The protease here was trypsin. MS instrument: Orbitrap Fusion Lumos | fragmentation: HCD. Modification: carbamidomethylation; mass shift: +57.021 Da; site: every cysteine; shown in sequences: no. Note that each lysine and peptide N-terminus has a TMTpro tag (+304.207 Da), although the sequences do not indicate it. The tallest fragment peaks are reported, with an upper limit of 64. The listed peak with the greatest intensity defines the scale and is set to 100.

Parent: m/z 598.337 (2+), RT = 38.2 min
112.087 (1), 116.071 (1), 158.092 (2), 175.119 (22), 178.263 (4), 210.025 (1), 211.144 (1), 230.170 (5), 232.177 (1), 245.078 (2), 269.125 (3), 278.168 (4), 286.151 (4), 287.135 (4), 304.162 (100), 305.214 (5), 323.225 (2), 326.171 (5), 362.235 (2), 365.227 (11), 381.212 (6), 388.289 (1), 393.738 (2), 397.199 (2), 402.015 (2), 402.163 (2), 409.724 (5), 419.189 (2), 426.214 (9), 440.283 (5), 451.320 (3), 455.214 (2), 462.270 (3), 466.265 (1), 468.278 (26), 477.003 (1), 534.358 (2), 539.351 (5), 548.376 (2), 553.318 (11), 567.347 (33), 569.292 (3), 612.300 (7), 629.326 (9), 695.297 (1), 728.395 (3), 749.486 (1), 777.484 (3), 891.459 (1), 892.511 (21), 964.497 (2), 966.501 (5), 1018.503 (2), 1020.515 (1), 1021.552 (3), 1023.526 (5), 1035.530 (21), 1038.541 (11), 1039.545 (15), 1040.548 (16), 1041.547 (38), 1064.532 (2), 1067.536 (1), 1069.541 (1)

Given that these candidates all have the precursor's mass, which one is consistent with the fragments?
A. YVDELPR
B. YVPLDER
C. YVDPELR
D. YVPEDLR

The answer is B. Match counts for b and y ions: 6 for A, 10 for B, 6 for C and 6 for D.

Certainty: confident, 99%
Marked peaks: 175.119 is y1; 304.162 is y2; 419.189 is y3; 629.326 is y5; 728.395 is y6; 468.278 is b1; 567.347 is b2; 777.484 is b4; 892.511 is b5; 1021.552 is b6; 158.092 is y1-17; 286.151 is y2-18; 287.135 is y2-17; 402.163 is y3-17; 612.300 is y5-17; 440.283 is a1; 539.351 is a2; 749.486 is a4; 211.144 is internal PL; 245.078 is internal DE; 326.171 is internal PLD; 455.214 is internal PLDE; 112.087 is immonium R-17; 305.214 is intact tag